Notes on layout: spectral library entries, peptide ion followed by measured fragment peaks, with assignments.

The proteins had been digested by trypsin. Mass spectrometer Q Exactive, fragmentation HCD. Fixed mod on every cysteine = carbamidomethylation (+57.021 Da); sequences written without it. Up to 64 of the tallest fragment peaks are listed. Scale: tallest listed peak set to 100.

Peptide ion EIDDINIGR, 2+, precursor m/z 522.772
845.473:8.39
802.407:30.96 "y7"
732.390:8.47
687.380:10.63 "y6"
619.305:19.52
572.353:28.22 "y5"
459.268:36.50 "y4"
455.178:6.74 "b4-H2O"
447.256:10.37
442.241:6.73 "y4-NH3"
409.173:5.51
407.236:5.76
389.226:7.35
345.225:10.17 "y3"
340.151:9.81 "b3-H2O"
334.177:8.63
312.229:6.13
303.203:5.27
277.118:25.20
276.156:5.61
258.145:8.35
247.144:5.32
243.134:4.95 "b2"
235.108:6.27
232.141:16.99 "y2"
231.113:7.87
229.119:24.69
228.134:6.51
225.124:12.27 "b2-H2O"
219.150:6.29
215.139:56.40 "a2"
211.108:10.05
210.025:6.95
204.134:11.11
201.124:30.96
200.140:7.06
199.181:13.67
199.145:29.86
197.129:49.51
187.144:7.09
185.165:5.62
183.113:15.55
175.119:17.44 "y1"
171.149:43.36
166.086:7.29
159.077:5.33
158.093:5.96 "y1-NH3"
147.113:12.19
136.076:42.72
131.082:5.60
130.086:10.24
129.103:33.37
129.066:12.48
120.081:18.58
116.071:5.18
113.071:6.35
102.056:22.84 "a1"
101.071:6.48
97.488:7.57
88.040:6.81 "D immonium"
86.097:100.00 "L/I immonium"
84.082:23.94
84.045:13.64 "E-H2O immonium"
74.061:14.11
Reliability: 0.99